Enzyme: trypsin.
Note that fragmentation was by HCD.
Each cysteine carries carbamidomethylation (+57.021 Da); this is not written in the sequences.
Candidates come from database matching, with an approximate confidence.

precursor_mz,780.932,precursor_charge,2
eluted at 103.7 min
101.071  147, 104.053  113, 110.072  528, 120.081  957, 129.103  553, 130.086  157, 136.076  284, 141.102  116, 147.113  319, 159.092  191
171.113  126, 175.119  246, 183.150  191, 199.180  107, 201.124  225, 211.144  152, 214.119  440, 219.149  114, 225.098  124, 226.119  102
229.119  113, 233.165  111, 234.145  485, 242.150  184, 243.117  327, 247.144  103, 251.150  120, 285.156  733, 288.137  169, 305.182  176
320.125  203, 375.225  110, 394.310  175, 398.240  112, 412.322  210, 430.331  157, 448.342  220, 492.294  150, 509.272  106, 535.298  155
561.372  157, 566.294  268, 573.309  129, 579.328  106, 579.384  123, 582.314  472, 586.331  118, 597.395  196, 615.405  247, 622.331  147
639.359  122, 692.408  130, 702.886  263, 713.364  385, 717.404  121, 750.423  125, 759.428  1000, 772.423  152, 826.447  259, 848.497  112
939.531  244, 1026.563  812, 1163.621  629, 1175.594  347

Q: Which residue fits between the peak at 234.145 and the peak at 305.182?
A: A gap of 71.037 fits alanine (A), residue mass 71.037.

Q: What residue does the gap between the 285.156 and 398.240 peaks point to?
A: Between the peaks lies a gap of 113.084, matching leucine or isoleucine (L/I), for which the residue mass is 113.084.

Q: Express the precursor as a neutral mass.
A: By the relation M = (m/z − 1.00728) × 2, M is 1559.849 Da.

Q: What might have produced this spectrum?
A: [Carbamyl]-IGAIHSLIFGGFASK
Assignment confidence: confident

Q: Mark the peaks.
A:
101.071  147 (?), 104.053  113 (?), 110.072  528 (imm. H), 120.081  957 (imm. F), 129.103  553 (a1), 130.086  157 (y1-17), 136.076  284 (?), 141.102  116 (?), 147.113  319 (y1), 159.092  191 (?)
171.113  126 (?), 175.119  246 (?), 183.150  191 (?), 199.180  107 (?), 201.124  225 (internal-SL), 211.144  152 (?), 214.119  440 (b2), 219.149  114 (?), 225.098  124 (internal-HS), 226.119  102 (?)
229.119  113 (?), 233.165  111 (?), 234.145  485 (y2), 242.150  184 (internal-GAI), 243.117  327 (?), 247.144  103 (?), 251.150  120 (internal-IH), 285.156  733 (b3), 288.137  169 (?), 305.182  176 (y3)
320.125  203 (?), 375.225  110 (?), 394.310  175 (?), 398.240  112 (b4), 412.322  210 (?), 430.331  157 (?), 448.342  220 (?), 492.294  150 (?), 509.272  106 (y5), 535.298  155 (b5)
561.372  157 (?), 566.294  268 (y6), 573.309  129 (y11-18^2), 579.328  106 (?), 579.384  123 (?), 582.314  472 (y11^2), 586.331  118 (?), 597.395  196 (?), 615.405  247 (?), 622.331  147 (b6)
639.359  122 (?), 692.408  130 (?), 702.886  263 (y14^2), 713.364  385 (y7), 717.404  121 (b7-18), 750.423  125 (?), 759.428  1000 (?), 772.423  152 (parent-17^2), 826.447  259 (y8), 848.497  112 (b8)
939.531  244 (y9), 1026.563  812 (y10), 1163.621  629 (y11), 1175.594  347 (?)

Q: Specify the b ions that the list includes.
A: b2, b3, b4, b5, b6 and b8.